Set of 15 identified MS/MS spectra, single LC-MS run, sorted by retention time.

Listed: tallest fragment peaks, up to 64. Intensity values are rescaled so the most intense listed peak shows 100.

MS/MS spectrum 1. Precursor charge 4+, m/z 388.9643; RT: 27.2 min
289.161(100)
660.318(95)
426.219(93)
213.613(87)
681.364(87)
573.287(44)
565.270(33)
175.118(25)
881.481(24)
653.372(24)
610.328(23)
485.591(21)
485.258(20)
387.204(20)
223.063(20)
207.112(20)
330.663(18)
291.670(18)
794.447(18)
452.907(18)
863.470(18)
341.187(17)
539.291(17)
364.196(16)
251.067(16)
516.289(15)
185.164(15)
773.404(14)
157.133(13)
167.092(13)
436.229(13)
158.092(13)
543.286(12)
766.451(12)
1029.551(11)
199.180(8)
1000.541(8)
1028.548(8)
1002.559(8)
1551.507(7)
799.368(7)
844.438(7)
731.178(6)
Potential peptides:
1. VPDRVAAALSFHGGR (99%)
Backbone bonds with an ion: 9 of 14 | Protein's organism: Mycolicibacterium smegmatis
Peak labels: y3 at 289.161 | y6 at 660.318 | y4 at 426.219 | y4^2+ at 213.613 | y5 at 573.287 | y1 at 175.118 | PDRVAA internal at 610.328 | y14^3+ isotope at 485.591 | y14^3+ at 485.258 | y7^2+ at 387.204 | y6^2+ at 330.663 | y13^3+ at 452.907 | PDRVA internal at 539.291 | y14^4+ at 364.196 | y7 at 773.404 | y1-NH3 at 158.092 | y8 at 844.438

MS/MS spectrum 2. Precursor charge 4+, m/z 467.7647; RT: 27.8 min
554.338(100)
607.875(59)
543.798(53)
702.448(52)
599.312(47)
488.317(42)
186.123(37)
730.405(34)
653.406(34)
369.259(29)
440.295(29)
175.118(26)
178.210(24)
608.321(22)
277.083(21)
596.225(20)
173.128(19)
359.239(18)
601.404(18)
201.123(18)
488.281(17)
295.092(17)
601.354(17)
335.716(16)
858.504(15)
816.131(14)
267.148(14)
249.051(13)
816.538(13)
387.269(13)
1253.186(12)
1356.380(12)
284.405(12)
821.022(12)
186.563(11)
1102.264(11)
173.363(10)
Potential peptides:
1. RLVANVEGGNKELEALR (99%)
Backbone bonds with an ion: 10 of 16 | Protein's organism: Mycolicibacterium smegmatis
Peak labels: b5 at 554.338 | y10^2+ at 543.798 | y11-H2O^2+ at 599.312 | y6 at 730.405 | b6 at 653.406 | b3 at 369.259 | b4 at 440.295 | y1 at 175.118 | y11^2+ at 608.321 | y3 at 359.239 | y4 at 488.281 | y7 at 858.504

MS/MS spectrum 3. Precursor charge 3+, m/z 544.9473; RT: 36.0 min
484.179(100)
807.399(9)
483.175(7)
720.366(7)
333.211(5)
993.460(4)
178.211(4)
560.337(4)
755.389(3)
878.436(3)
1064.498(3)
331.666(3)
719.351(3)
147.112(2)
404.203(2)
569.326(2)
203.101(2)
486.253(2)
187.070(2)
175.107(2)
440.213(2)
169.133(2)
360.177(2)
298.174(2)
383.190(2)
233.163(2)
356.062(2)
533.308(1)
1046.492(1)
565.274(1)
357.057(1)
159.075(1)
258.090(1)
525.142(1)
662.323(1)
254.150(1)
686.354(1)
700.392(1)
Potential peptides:
1. TTLGPVADASC(cam)NISVK (99%)
Backbone bonds with an ion: 9 of 15
Peak labels: y7 at 807.399 | y6 at 720.366 | y3 at 333.211 | y9 at 993.460 | y5 at 560.337 | b8 at 755.389 | y8 at 878.436 | y10 at 1064.498 | y1 at 147.112 | y7^2+ at 404.203 | b6 at 569.326 | b2 at 203.101 | a2 at 175.107 | b3-H2O at 298.174 | PVAD internal at 383.190 | y10-H2O at 1046.492 | GPV internal at 254.150

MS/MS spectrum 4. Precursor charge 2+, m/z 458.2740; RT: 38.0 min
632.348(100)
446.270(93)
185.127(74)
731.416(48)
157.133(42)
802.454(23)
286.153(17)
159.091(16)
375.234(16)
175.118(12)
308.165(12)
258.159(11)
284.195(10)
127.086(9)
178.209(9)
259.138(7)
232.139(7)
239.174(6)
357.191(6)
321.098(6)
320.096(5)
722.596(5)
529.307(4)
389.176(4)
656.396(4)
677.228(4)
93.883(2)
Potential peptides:
1. LAVWAVTR (99%)
Backbone bonds with an ion: 6 of 7
Peak labels: y5 at 632.348 | y4 at 446.270 | b2 at 185.127 | y6 at 731.416 | a2 at 157.133 | y7 at 802.454 | VW internal at 286.153 | immonium W at 159.091 | y3 at 375.234 | y1 at 175.118 | y5-NH3^2+ at 308.165 | VW-CO internal at 258.159 | b3 at 284.195 | y2-NH3 at 259.138 | AVW internal at 357.191

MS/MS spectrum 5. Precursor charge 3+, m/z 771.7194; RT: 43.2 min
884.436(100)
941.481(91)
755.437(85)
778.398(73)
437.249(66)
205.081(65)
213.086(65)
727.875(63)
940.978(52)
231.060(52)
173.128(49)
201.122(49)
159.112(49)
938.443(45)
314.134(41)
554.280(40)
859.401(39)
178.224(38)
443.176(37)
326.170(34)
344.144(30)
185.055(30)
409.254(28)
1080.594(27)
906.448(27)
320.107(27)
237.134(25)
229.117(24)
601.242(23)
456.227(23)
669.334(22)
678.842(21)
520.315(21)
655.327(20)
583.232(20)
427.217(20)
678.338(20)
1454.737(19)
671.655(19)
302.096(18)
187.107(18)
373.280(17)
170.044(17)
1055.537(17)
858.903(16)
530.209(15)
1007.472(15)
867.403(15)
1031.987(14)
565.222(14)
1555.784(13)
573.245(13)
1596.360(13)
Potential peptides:
1. KAKQEGIPDTESAVTPDLLDDA (90%)
Backbone bonds with an ion: 8 of 21 | Protein's organism: Mycolicibacterium smegmatis
Peak labels: b17^2+ at 884.436 | b18^2+ isotope at 941.481 | b7 at 755.437 | b15^2+ at 778.398 | y2 at 205.081 | b14^2+ at 727.875 | b18^2+ at 940.978 | PDT internal at 314.134 | PDLLD internal at 554.280 | y8 at 859.401 | PDTE internal at 443.176 | IPD internal at 326.170 | LDD internal at 344.144 | y3 at 320.107 | PDTESA internal at 601.242 | b13-H2O^2+ at 669.334 | b13^2+ isotope at 678.842 | IPDT internal at 427.217 | b13^2+ at 678.338 | b14 at 1454.737 | y3-H2O at 302.096 | PDTES internal at 530.209 | b15 at 1555.784

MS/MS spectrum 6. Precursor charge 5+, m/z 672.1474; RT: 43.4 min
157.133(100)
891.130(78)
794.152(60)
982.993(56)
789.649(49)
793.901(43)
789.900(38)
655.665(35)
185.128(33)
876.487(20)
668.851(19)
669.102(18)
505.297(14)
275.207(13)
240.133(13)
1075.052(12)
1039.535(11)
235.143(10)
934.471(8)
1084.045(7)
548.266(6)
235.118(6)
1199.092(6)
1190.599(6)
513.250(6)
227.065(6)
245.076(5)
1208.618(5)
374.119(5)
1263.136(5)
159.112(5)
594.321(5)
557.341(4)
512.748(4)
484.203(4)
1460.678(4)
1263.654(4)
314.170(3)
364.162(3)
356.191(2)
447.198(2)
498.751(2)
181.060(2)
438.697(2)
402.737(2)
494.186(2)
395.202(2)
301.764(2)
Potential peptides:
1. AIEDEKPPTNIALPHEGLTYRFPFDTEKK (90%)
Backbone bonds with an ion: 10 of 28 | Protein's organism: Mycolicibacterium smegmatis
Peak labels: a2 at 157.133 | y23^3+ at 891.130 | y16^2+ at 982.993 | y16^3+ at 655.665 | b2 at 185.128 | y4 at 505.297 | y2 at 275.207 | y18^2+ at 1075.052 | y17^2+ at 1039.535 | y15^2+ at 934.471 | b10^2+ at 548.266 | PH internal at 235.118 | b11-H2O at 1190.599 | ED-H2O internal at 227.065 | ED internal at 245.076 | b11 at 1208.618 | EDE internal at 374.119 | PPTNIA internal at 594.321 | b3 at 314.170 | PHE internal at 364.162

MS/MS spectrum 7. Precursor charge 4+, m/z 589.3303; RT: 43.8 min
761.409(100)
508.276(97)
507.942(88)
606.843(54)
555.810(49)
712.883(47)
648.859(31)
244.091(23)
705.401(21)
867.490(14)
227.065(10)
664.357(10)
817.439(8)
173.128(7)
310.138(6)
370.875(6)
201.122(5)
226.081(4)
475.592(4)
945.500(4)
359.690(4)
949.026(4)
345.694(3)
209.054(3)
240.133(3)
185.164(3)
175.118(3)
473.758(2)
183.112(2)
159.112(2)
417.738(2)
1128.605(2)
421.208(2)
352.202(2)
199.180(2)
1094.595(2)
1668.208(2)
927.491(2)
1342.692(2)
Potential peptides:
1. VTEKYPVQLSVPSAIGRAPWR (90%)
Backbone bonds with an ion: 9 of 20
Peak labels: y10^2+ at 555.810 | y12^2+ at 648.859 | y13^2+ at 705.401 | y16^2+ at 867.490 | b7 at 817.439 | a2 at 173.128 | y10^3+ at 370.875 | b2 at 201.122 | b8 at 945.500 | b6^2+ at 359.690 | b18^2+ at 949.026 | y1 at 175.118 | b2-H2O at 183.112 | EKY internal at 421.208 | b8-H2O at 927.491

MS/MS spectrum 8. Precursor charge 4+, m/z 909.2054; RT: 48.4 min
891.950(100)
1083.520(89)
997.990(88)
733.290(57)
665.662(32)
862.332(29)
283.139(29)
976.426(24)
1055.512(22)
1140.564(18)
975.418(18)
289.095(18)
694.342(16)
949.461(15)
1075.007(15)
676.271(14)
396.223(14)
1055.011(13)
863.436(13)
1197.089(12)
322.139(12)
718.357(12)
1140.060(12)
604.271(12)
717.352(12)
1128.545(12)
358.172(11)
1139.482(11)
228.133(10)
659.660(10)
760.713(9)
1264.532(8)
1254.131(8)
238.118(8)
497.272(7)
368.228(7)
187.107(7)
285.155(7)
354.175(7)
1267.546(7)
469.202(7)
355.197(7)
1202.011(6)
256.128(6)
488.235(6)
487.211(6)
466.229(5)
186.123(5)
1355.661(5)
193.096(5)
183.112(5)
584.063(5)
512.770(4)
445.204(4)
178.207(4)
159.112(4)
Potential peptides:
1. VSSVDLQDGQVLNIGNPDGPQLSFEVGRHQGSAGR (90%)
Backbone bonds with an ion: 14 of 34
Peak labels: y17^2+ at 891.950 | y21^2+ at 1083.520 | y19^2+ at 997.990 | y19^3+ at 665.662 | GPQ internal at 283.139 | y20^2+ isotope at 1055.512 | y22^2+ isotope at 1140.564 | y13^2+ at 694.342 | y18^2+ at 949.461 | y21-NH3^2+ at 1075.007 | GPQL internal at 396.223 | y20^2+ at 1055.011 | y16^2+ at 863.436 | y23^2+ at 1197.089 | y22^2+ at 1140.060 | b11 at 1128.545 | QV internal at 228.133 | y7^3+ at 238.118 | b2 at 187.107 | GQV internal at 285.155 | b4-H2O at 355.197 | b3-H2O at 256.128 | b5 at 488.235 | b13 at 1355.661 | y10^2+ at 512.770 | a2 at 159.112

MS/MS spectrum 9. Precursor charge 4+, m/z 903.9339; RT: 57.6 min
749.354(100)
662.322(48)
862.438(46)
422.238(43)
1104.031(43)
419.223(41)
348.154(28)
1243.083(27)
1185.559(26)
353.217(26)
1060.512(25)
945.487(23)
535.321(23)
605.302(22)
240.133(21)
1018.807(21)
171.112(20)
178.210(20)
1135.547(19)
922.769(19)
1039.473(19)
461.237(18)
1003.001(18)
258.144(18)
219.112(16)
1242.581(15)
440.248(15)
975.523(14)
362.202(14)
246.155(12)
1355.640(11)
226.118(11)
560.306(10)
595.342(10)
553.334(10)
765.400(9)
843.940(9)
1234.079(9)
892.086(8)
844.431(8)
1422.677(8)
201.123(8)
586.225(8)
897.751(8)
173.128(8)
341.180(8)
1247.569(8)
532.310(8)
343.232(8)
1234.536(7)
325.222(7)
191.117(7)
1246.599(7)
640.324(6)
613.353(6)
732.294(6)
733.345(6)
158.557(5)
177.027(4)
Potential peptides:
1. FAELVADTGPQNYSDDGFGVHLAFFNRTPAEAR (90%)
Backbone bonds with an ion: 14 of 32
Peak labels: y20^2+ at 1104.031 | b3 at 348.154 | y22^2+ isotope at 1243.083 | y21^2+ at 1185.559 | y19^2+ at 1060.512 | y17^2+ at 945.487 | y25^3+ at 922.769 | b4 at 461.237 | y18^2+ at 1003.001 | b2 at 219.112 | y22^2+ at 1242.581 | y2 at 246.155 | b5 at 560.306 | y13^2+ at 765.400 | y22-NH3^2+ at 1234.079 | a5 at 532.310 | a2 at 191.117 | y11^2+ at 640.324

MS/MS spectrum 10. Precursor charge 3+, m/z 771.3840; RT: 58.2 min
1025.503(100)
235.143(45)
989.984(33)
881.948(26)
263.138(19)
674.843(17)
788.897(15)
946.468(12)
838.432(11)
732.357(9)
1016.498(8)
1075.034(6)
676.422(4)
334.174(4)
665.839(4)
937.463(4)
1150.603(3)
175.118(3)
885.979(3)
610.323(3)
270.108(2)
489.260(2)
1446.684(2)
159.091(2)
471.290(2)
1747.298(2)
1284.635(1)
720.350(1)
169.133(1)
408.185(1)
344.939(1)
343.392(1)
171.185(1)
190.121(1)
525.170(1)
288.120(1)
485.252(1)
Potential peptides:
1. YVASESVLDELEGEDRVVFR (99%)
Backbone bonds with an ion: 12 of 19 | Protein's organism: Mycolicibacterium smegmatis
Peak labels: y18^2+ at 1025.503 | a2 at 235.143 | y17^2+ at 989.984 | y15^2+ at 881.948 | b2 at 263.138 | y11^2+ at 674.843 | y13^2+ at 788.897 | y14^2+ at 838.432 | y12^2+ at 732.357 | y18-H2O^2+ at 1016.498 | y19^2+ at 1075.034 | y5 at 676.422 | b3 at 334.174 | y11-H2O^2+ at 665.839 | y1 at 175.118 | y10^2+ at 610.323 | ASE-H2O internal at 270.108 | y8^2+ at 489.260 | y12-NH3 at 1446.684 | ASE internal at 288.120

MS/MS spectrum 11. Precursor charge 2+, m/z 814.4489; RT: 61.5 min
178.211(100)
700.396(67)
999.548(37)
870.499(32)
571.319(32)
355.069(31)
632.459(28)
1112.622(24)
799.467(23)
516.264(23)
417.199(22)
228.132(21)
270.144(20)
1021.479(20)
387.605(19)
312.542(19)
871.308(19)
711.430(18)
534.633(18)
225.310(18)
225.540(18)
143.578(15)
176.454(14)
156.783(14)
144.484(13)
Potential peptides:
1. STVEVLEAVPDSLLR (90%)
Backbone bonds with an ion: 6 of 14 | Protein's organism: Mycolicibacterium smegmatis
Peak labels: y6 at 700.396 | y9 at 999.548 | y8 at 870.499 | y10 at 1112.622 | y7 at 799.467 | b5 at 516.264 | b4 at 417.199 | b3-H2O at 270.144

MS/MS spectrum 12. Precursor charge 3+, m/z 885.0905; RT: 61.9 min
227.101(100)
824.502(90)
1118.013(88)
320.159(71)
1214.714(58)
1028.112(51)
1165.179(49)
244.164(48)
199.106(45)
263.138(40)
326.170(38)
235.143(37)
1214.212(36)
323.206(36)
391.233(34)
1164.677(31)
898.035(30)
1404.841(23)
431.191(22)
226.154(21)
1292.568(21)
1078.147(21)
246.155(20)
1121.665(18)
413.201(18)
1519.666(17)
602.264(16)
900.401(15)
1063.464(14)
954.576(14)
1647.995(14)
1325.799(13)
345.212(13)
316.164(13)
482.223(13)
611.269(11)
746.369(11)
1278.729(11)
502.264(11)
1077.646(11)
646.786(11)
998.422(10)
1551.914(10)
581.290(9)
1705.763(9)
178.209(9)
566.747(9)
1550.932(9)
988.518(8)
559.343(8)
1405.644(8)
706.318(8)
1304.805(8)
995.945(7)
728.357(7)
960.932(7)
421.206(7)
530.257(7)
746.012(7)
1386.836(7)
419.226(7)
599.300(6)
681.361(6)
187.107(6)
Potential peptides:
1. VYGVPFADVSVTEKYYEMVDDAR (90%)
Backbone bonds with an ion: 9 of 22 | Protein's organism: Mycolicibacterium smegmatis
Peak labels: y19^2+ at 1118.013 | b3 at 320.159 | b2 at 263.138 | a2 at 235.143 | a4 at 391.233 | PFAD internal at 431.191 | y2 at 246.155 | y12 at 1519.666 | PFA internal at 316.164 | y8 at 998.422 | y14 at 1705.763 | y6 at 706.318 | y17^2+ at 995.945 | EKY internal at 421.206 | PFADV internal at 530.257 | b4 at 419.226

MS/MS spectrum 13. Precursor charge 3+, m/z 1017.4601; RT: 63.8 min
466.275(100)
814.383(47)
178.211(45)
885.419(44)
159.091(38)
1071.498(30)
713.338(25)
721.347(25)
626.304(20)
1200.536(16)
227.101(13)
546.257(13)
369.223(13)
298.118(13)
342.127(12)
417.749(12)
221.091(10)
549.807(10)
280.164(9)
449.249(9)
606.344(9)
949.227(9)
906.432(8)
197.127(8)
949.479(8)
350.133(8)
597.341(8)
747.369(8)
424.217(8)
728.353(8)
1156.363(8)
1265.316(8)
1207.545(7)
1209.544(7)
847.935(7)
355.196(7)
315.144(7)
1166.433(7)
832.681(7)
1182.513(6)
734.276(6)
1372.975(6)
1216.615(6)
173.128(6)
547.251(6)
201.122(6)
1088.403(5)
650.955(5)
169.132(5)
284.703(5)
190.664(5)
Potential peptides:
1. YGEPVTVDDPWGYGNSLEWATSC(cam)PPPR (90%)
Backbone bonds with an ion: 11 of 26 | Protein's organism: Mycolicibacterium smegmatis
Peak labels: y4 at 466.275 | y7 at 814.383 | y8 at 885.419 | immonium W at 159.091 | y9 at 1071.498 | y6 at 713.338 | y5 at 626.304 | y10 at 1200.536 | EP internal at 227.101 | b5 at 546.257 | y3 at 369.223 | b2 at 221.091 | y4-NH3 at 449.249 | PV internal at 197.127 | b3 at 350.133 | b7-H2O at 728.353 | VT-CO internal at 173.128 | VT internal at 201.122 | PV-CO internal at 169.132

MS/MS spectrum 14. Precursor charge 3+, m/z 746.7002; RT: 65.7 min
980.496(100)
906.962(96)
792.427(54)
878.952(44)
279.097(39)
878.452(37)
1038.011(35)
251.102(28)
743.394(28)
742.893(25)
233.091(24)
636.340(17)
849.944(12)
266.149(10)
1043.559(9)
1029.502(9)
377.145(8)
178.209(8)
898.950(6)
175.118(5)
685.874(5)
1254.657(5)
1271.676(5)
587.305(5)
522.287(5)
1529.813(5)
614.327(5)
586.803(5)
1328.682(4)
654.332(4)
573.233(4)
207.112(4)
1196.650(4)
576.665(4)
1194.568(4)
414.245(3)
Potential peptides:
1. YDFGGDVNVVESYVSYLRR (99%)
Backbone bonds with an ion: 12 of 18 | Protein's organism: Mycolicibacterium smegmatis
Peak labels: y17^2+ at 980.496 | y16^2+ at 906.962 | y13^2+ at 792.427 | y15^2+ isotope at 878.952 | b2 at 279.097 | y15^2+ at 878.452 | y18^2+ at 1038.011 | a2 at 251.102 | y12^2+ isotope at 743.394 | y12^2+ at 742.893 | y10^2+ at 636.340 | y14^2+ at 849.944 | y8 at 1043.559 | y18-NH3^2+ at 1029.502 | DFGG internal at 377.145 | y1 at 175.118 | y11^2+ at 685.874 | y10 at 1271.676 | y9^2+ isotope at 587.305 | y8^2+ at 522.287 | y9^2+ at 586.803

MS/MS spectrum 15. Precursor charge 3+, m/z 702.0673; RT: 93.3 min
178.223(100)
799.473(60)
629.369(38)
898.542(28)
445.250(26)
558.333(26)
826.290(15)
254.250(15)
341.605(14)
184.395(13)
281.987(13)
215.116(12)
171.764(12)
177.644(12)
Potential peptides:
1. TFLAQIAANYLVGLALAQAR (90%)
Backbone bonds with an ion: 5 of 19 | Protein's organism: Mycolicibacterium smegmatis
Peak labels: y8 at 799.473 | y6 at 629.369 | y9 at 898.542 | y4 at 445.250 | y5 at 558.333

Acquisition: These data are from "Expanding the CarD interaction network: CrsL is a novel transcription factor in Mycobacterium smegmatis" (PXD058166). Source species: Mycolicibacterium smegmatis. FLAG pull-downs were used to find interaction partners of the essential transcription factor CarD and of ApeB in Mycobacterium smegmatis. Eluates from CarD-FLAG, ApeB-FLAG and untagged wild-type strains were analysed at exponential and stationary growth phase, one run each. Experimental condition: material: cells; genotype: ApeB-FLAG; treatment: anhydrotetracycline induction; dose: 10 ng/mL anhydrotetracycline; time: stationary phase (24 h); medium: Middlebrook 7H9 with 0.2% glycerol and 0.05% Tween 80; extract: anti-FLAG immunoprecipitation eluate. The protease here was trypsin. Setup: Orbitrap Fusion Lumos, HCD.